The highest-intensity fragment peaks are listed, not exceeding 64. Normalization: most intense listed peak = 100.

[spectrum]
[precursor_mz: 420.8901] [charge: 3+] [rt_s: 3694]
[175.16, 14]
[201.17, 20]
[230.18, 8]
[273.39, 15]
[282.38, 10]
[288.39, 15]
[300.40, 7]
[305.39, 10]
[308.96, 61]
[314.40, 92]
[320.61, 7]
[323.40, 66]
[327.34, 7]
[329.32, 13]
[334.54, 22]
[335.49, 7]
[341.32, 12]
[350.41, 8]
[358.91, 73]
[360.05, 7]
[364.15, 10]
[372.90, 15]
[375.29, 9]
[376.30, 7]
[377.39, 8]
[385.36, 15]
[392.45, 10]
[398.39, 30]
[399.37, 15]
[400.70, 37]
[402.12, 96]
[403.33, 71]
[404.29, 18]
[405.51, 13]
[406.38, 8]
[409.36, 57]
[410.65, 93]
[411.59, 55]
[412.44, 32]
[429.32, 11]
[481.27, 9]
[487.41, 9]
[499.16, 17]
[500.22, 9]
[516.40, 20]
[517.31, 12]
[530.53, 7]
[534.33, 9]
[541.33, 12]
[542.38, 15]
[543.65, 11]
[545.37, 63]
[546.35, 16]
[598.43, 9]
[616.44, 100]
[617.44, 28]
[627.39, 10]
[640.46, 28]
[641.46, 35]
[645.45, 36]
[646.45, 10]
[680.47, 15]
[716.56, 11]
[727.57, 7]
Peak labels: 175.16 y1, 288.39 y2, 545.37 y4, 273.39 y4 2+, 616.44 y5, 308.96 y5 2+, 372.90 y6 2+, 516.40 y9 2+, 230.18 b2, 329.32 b3, 645.45 b6, 323.40 b6 2+, 716.56 b7, 358.91 b7 2+, 487.41 b9 2+, 314.40 b6-H2O 2+, 398.39 y3-H2O or b4-H2O, 546.35 y4 isotope, 617.44 y5 isotope, 646.45 b6 isotope
Interpretation: TQVSTQAEQLR
Match probability: 99%
Runners-up: none in contention
Modifications: none; Calculated mass: 1259.6470 Da; Mass error: +1.2 ppm; Bond coverage: 7 of 10; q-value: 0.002; Protein: Apolipoprotein A-IV (APOA4, P06727); Measured neutral mass: 1259.648 Da

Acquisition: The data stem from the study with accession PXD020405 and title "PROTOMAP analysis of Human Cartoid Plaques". Taxonomy: Homo sapiens. Sample conditions: material: carotid atherosclerotic plaque tissue; clinical group: carotid atherosclerosis; method: SDS-PAGE in-gel tryptic digest, label-free LC-MS/MS; fraction: gel band 12. Proteins were subjected to digestion with trypsin. Frag. method: CID. Low-resolution MS/MS; allow 0.5 m/z on fragment masses.